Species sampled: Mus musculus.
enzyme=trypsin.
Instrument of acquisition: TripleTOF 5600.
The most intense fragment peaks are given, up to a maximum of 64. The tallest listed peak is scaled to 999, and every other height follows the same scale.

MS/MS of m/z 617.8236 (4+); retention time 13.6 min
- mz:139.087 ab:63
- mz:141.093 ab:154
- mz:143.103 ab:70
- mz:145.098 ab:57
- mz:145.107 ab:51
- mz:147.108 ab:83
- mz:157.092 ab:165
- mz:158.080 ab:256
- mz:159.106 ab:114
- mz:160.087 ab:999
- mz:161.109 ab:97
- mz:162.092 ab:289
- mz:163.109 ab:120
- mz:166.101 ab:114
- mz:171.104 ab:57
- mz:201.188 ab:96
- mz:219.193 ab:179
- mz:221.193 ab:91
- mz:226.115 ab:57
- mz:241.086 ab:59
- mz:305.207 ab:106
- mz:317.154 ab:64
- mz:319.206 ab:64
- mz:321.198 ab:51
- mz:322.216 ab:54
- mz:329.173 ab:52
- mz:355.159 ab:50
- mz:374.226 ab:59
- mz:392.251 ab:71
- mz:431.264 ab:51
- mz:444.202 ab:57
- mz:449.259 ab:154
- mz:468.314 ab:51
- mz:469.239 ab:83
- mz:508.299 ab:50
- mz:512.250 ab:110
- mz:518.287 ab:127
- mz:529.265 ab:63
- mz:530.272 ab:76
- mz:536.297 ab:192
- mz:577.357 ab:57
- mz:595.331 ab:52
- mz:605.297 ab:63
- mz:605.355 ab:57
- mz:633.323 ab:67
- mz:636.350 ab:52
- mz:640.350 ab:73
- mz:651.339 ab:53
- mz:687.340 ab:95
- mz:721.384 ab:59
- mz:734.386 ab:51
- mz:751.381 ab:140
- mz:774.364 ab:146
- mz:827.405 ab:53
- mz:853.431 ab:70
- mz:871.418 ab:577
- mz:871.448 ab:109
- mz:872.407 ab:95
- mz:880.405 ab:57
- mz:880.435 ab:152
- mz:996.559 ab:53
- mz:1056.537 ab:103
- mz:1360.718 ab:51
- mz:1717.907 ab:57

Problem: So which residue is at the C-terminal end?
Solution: It is arginine (R).

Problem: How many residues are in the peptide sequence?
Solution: It contains 18 residues.

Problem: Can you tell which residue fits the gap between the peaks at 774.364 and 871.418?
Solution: The distance between the peaks is 97.054, which fits the residue mass of proline (P), 97.053.

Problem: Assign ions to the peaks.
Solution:
529.265 y4
687.340 y6
774.364 y7
871.418 y8
1360.718 y10
1717.907 y13
392.251 b1
449.259 b2
536.297 b3
751.381 b5
880.435 b6
512.250 y4-NH3
853.431 y8-H2O
431.264 b2-H2O
518.287 b3-H2O
508.299 a3
355.159 int PQE
605.355 int DGK(+304.21)

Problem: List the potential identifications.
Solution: (+304.21)-SGSSQELDGK(+304.21)PSASPQER (0.99)